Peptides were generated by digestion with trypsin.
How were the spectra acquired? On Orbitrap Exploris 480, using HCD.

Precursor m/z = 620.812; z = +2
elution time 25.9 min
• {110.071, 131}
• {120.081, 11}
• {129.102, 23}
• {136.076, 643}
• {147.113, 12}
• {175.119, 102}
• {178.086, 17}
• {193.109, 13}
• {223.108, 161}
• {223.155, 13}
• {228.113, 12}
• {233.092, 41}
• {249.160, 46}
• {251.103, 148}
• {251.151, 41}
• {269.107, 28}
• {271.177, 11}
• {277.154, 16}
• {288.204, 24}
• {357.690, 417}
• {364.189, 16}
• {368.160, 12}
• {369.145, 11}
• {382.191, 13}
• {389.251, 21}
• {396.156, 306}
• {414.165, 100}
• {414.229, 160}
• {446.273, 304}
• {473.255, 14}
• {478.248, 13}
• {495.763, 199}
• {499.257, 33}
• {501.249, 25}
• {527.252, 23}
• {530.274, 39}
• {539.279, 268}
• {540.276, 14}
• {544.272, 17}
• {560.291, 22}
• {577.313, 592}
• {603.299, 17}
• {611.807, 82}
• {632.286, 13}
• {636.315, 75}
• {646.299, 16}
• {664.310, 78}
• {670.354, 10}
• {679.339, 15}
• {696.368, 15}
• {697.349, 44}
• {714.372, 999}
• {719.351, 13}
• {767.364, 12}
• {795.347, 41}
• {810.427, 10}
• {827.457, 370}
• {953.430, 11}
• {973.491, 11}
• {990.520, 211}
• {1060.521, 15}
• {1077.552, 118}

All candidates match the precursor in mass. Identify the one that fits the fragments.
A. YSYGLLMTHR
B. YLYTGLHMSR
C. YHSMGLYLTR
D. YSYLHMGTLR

Option D.

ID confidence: 0.99
Fragment matches: 110.071 immonium H; 136.076 immonium Y; 175.119 y1; 223.108 a2; 223.155 internal-LH-CO; 233.092 b2-H2O; 249.160 internal-YL-CO; 251.103 b2; 251.151 internal-LH; 269.107 internal-HM; 271.177 y2-NH3; 277.154 internal-YL; 288.204 y2; 357.690 y6²⁺; 364.189 internal-SYL; 382.191 internal-LHM; 389.251 y3; 396.156 b3-H2O; 414.165 b3; 414.229 y7²⁺; 446.273 y4; 495.763 y8²⁺; 499.257 a4; 501.249 internal-SYLH; 527.252 b4; 530.274 y9-H2O²⁺; 539.279 y9²⁺; 560.291 y5-NH3; 577.313 y5; 611.807 precursor-H2O²⁺; 636.315 a5; 646.299 b5-H2O; 664.310 b5; 696.368 y6-H2O; 697.349 y6-NH3; 714.372 y6; 795.347 b6; 810.427 y7-NH3; 827.457 y7; 973.491 y8-NH3; 990.520 y8; 1060.521 y9-NH3; 1077.552 y9